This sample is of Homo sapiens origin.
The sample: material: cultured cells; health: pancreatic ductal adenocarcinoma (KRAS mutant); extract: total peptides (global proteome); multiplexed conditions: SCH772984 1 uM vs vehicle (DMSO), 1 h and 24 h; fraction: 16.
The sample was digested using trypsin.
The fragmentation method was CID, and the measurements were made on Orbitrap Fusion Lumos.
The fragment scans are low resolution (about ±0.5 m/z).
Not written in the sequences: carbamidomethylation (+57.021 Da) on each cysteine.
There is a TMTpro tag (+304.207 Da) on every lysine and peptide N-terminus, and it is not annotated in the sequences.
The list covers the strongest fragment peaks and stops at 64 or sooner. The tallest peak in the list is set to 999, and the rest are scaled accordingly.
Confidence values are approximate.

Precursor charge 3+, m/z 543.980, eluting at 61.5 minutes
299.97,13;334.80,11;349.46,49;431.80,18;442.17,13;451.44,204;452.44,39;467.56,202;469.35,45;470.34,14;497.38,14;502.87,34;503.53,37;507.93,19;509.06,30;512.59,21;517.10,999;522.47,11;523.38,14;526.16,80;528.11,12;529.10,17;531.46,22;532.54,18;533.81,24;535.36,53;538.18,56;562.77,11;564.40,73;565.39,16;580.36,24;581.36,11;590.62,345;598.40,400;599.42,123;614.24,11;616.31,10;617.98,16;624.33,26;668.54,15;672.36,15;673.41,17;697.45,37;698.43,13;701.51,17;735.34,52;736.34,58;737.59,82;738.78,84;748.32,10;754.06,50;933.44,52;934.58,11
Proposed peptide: CVPSGGAVFK
P(correct): 0.99
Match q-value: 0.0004
Taxon: Homo sapiens
Measured neutral mass: 1628.918 Da
Fragment matches:
451.44 y1
452.44 y1 M+1
467.56 b7++
517.10 b8++
533.81 y8++
564.40 b2
565.39 b2 M+1
580.36 y2-H2O
581.36 y2-H2O M+1
590.62 b9++
598.40 y2
599.42 y2 M+1
697.45 y3
698.43 y3 M+1
933.44 b7
934.58 b7 M+1